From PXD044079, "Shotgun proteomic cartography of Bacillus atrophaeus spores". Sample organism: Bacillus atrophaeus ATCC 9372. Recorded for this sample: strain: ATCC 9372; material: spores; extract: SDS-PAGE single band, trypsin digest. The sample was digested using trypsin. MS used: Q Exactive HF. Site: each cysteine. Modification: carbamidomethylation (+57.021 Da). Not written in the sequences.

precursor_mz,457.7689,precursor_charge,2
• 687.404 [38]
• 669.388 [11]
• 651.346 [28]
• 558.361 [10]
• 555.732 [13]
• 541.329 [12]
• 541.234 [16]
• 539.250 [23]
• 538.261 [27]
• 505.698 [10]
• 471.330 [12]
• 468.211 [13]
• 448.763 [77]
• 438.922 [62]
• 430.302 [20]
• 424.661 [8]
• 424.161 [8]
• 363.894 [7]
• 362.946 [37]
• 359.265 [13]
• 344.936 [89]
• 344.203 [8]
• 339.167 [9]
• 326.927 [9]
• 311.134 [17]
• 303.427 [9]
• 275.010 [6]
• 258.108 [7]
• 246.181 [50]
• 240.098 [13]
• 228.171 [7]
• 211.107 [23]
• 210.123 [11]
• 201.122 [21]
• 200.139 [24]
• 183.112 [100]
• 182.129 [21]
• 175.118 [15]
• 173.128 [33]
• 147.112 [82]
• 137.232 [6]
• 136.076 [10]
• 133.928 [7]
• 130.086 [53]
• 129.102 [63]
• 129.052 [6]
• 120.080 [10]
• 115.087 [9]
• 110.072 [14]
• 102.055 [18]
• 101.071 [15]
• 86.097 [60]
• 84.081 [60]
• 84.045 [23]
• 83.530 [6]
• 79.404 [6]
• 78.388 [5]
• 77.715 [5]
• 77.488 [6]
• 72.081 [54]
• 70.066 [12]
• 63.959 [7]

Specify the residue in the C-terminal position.
Lysine, symbol K.

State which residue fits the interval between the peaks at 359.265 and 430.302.
The residue matching the gap of 71.037 is alanine (A), residue mass 71.037.

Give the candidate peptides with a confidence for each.
QVEQALVK [99%]

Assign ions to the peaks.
{"72.081": "V immonium", "84.045": "E-18 immonium", "84.081": "K-17 immonium", "86.097": "L/I immonium", "101.071": "a1", "102.055": "E immonium", "129.102": "y1-18", "130.086": "y1-17", "147.112": "y1", "200.139": "a2", "210.123": "b2-18", "211.107": "b2-17", "228.171": "y2-18", "240.098": "internal EQ-18", "246.181": "y2", "258.108": "internal EQ", "339.167": "b3-18", "344.203": "y6^2+", "359.265": "y3", "430.302": "y4", "448.763": "p-18^2+", "468.211": "b4-17", "538.261": "b5-18", "539.250": "b5-17", "541.329": "y5-17", "558.361": "y5", "651.346": "b6-18", "669.388": "y6-18", "687.404": "y6"}

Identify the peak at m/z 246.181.
The peak at m/z 246.181 is the ion y2, which here means the last 2 residues (VK), charge 1+.

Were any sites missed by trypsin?
It has none.

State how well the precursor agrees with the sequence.
The m/z should be 457.7689 in theory, so the error is 0.0 ppm.

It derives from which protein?
Argininosuccinate lyase (argH, A0ABM5M037), residues 444 to 451.